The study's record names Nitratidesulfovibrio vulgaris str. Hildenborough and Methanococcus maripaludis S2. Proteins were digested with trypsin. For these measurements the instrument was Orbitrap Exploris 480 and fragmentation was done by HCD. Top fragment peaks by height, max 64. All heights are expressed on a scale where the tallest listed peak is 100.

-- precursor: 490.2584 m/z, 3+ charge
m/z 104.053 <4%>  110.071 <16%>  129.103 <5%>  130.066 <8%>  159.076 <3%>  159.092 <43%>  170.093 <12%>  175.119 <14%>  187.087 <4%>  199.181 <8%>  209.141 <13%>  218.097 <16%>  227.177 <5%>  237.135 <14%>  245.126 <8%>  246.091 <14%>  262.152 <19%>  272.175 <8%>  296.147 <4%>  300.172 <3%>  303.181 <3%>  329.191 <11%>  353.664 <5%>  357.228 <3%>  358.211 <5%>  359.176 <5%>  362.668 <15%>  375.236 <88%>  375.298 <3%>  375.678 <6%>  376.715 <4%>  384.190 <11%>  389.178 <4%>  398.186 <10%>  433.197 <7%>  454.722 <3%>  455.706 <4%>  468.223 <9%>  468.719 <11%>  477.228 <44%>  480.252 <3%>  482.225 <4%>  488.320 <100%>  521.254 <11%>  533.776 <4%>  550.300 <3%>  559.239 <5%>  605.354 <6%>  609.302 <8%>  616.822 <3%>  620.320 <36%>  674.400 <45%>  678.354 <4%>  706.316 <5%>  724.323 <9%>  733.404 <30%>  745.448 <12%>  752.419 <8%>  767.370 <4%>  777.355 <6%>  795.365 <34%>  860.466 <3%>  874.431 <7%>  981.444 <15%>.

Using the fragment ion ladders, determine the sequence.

Since the precursor at m/z 490.2584 has charge 3+, its neutral mass is 1467.753 Da.

y series | from C-terminus | start H2O + H+ (19.018):
y1 175.119: +156.101 = R
y2 262.152: +87.033 = S
y3 375.236: +113.084 = L/I
y4 488.320: +113.084 = L/I
y5 674.400: +186.080 = W
y? 860.466: +186.066 = a gap (could be W, or A + D, or E + G, in either order)
MH+ minus the last y ion: 608.29 = a gap that this step does not resolve

With a proton (1.007) as the starting point, the b ladder from the N-terminus reads:
b2 237.135: +236.128 = a gap (could be H + V, in either order)
b4 480.252: +243.117 = a gap (could be D + K, or G + W, or R + S, in either order)
b5 609.302: +129.050 = E
b6 724.323: +115.021 = D
b7 795.365: +71.042 = A
b8 981.444: +186.079 = W

These steps get as far as [236.128 Da][243.117 Da]EDAWLLSR, leaving the gaps open. L = Leu or Ile.

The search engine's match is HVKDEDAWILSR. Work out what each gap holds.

HV weighs 236.127, for the gap of 236.128.
KD weighs 243.122, for the gap of 243.117.
The peptide's calculated mass is 1467.747 Da.

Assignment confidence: 0.99
Labelled peaks:
Imm-H	110.071
Imm-W	159.092
y1	175.119
internal IL-28	199.181
a2	209.141
internal IL	227.177
b2	237.135
y2-17	245.126
y2	262.152
internal WI-28	272.175
b5-18^2	296.147
internal WI	300.172
y5-17^2	329.191
b6-18^2	353.664
y3-18	357.228
y3-17	358.211
b6^2	362.668
y3	375.236
b7-18^2	389.178
b7^2	398.186
b4	480.252
b8-18^2	482.225
y4	488.320
b5	609.302
y10^2	616.822
y5	674.400
b6-18	706.316
b6	724.323
a7	767.370
b7-18	777.355
b7	795.365
y7	860.466
b8	981.444